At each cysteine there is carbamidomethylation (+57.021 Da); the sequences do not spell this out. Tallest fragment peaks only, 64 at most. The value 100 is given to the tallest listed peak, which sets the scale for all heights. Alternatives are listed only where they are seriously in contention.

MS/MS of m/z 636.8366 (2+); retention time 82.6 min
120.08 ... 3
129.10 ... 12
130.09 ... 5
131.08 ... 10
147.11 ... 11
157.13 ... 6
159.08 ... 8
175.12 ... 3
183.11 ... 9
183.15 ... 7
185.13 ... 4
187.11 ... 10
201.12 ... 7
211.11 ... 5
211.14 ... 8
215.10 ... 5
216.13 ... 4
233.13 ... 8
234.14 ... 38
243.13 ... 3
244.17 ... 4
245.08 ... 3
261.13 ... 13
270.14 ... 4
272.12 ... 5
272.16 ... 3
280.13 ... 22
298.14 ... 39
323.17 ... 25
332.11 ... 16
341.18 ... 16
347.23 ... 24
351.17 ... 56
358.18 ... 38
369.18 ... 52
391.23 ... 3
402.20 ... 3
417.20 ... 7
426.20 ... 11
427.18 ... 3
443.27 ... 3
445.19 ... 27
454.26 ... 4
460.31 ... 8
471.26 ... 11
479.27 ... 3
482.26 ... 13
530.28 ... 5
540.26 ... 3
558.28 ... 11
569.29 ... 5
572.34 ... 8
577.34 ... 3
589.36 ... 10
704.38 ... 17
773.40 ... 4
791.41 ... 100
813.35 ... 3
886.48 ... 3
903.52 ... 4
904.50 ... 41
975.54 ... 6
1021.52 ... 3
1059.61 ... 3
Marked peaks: 147.11 y1, 234.14 y2, 347.23 y3, 460.31 y4, 589.36 y5, 704.38 y6, 791.41 y7, 904.50 y8, 975.54 y9, 211.11 b2, 298.14 b3, 369.18 b4, 482.26 b5, 569.29 b6, 813.35 b8, 129.10 y1-H2O, 130.09 y1-NH3, 216.13 y2-H2O, 773.40 y7-H2O, 886.48 y8-H2O, 479.27 y9-H2O++, 280.13 b3-H2O, 351.17 b4-H2O, 1021.52 b10-H2O, 183.11 a2, 270.14 a3, 341.18 a4, 454.26 a5, 131.08 SA-CO internal, 157.13 AL-CO internal, 159.08 SA internal, 185.13 AL internal, 187.11 VS internal, 201.12 LS internal, 243.13 EI internal, 245.08 DE internal, 272.16 SAL internal, 332.11 SDE internal, 445.19 LSDE internal
Rank 1: (pyro)-QVSALSDEIISK (almost certain, 99%)
Modifications: cyclisation to pyroglutamate on the N-terminus
Molecular formula: C55H93N13O21
Calculated mass: 1271.6609 Da
Mass error: -1.8 ppm
Matched intensity: 76%
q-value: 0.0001
Neutral mass: 1271.659 Da
Residues the ladder does not order: Q1-V2

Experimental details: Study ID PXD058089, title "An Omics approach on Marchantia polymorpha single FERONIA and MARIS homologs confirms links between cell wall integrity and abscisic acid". organism=Marchantia polymorpha. Protein digestion was performed with trypsin. Fragmentation was carried out by HCD, with Q Exactive Plus as the instrument.